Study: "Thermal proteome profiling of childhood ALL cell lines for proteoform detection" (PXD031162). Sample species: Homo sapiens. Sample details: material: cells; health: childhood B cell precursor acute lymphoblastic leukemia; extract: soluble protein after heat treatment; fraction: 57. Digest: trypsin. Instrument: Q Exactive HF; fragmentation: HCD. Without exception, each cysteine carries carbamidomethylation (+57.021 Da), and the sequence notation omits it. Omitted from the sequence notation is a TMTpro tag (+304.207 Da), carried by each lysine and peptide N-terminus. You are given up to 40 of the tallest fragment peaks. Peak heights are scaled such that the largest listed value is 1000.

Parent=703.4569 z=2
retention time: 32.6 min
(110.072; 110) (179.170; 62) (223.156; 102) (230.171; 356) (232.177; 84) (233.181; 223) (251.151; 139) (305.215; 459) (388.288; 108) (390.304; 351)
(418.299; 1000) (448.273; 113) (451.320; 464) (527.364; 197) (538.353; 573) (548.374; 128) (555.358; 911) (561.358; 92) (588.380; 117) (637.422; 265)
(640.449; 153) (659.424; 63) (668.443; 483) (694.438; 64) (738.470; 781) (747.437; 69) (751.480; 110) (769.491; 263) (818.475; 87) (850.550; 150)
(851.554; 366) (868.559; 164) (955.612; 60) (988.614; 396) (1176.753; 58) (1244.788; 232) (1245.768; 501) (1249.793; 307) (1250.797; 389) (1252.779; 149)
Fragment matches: 110.07 -> H immonium | 223.16 -> int(HI-CO) | 251.15 -> int(HI) | 305.22 -> cleaved tag | 390.30 -> a1 | 418.30 -> b1 | 451.32 -> y1 | 527.36 -> a2 | 538.35 -> y2 | 555.36 -> b2 | 637.42 -> y3 | 640.45 -> a3 | 668.44 -> b3 | 738.47 -> y4 | 751.48 -> b4-H2O | 769.49 -> b4 | 850.55 -> b5-H2O | 851.55 -> y5 | 868.56 -> b5 | 988.61 -> y6
Plausible peptides:
1. LHITVSK | 99%
Calculated monoisotopic mass: 1404.8950 Da
Mass error: +3.0 ppm
Explained intensity: 70%
Taxon: Homo sapiens
Neutral mass: 1404.899 Da
Order not fixed by the main ion series: none